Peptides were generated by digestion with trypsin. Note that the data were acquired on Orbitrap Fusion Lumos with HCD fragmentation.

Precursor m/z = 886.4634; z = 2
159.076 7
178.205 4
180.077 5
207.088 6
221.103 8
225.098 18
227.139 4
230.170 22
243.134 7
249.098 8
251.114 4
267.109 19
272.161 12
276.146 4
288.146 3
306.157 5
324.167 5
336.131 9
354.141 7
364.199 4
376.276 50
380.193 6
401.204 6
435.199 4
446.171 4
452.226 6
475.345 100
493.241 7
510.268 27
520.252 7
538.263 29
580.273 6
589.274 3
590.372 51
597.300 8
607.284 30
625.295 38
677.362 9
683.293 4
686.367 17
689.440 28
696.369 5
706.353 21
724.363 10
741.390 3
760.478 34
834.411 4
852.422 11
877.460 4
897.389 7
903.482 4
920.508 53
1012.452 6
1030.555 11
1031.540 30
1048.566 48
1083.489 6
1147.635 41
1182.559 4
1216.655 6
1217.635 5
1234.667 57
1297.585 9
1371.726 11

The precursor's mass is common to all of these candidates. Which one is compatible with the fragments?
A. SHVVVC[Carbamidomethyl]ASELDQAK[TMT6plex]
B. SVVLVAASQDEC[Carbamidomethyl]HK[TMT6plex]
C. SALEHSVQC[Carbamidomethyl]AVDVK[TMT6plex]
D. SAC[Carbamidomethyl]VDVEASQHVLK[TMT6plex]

Choice C (SALEHSVQC[Carbamidomethyl]AVDVK[TMT6plex]). Matched b and y ions stand at 3 for A, 1 for B, 22 for C and 2 for D.

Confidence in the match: near certain
Peak labels: b(2) (159.08) | internal-HS-H2O (207.09) | internal-HS (225.10) | tag ion (230.17) | internal-LE (243.13) | internal-EH-H2O (249.10) | internal-EH (267.11) | b(3) (272.16) | internal-HSV-H2O (306.16) | internal-HSV (324.17) | internal-EHS-H2O (336.13) | internal-EHS (354.14) | y(1) (376.28) | internal-LEH (380.19) | b(4) (401.20) | internal-C[Carbamidomethyl]AVD (446.17) | internal-HSVQ (452.23) | y(2) (475.35) | a(5) (510.27) | b(5)-H2O (520.25) | b(5) (538.26) | y(3) (590.37) | a(6) (597.30) | b(6)-H2O (607.28) | b(6) (625.30) | y(10)-H2O^2 (677.36) | y(10)^2 (686.37) | y(4) (689.44) | a(7) (696.37) | b(7)-H2O (706.35) | b(7) (724.36) | y(5) (760.48) | b(8)-H2O (834.41) | b(8) (852.42) | p-H2O^2 (877.46) | y(6)-NH3 (903.48) | y(6) (920.51) | b(9) (1012.45) | y(7)-H2O (1030.56) | y(7)-NH3 (1031.54) | y(7) (1048.57) | b(10) (1083.49) | y(8) (1147.64) | b(11) (1182.56) | y(9)-H2O (1216.66) | y(9)-NH3 (1217.64) | y(9) (1234.67) | b(12) (1297.59) | y(10) (1371.73)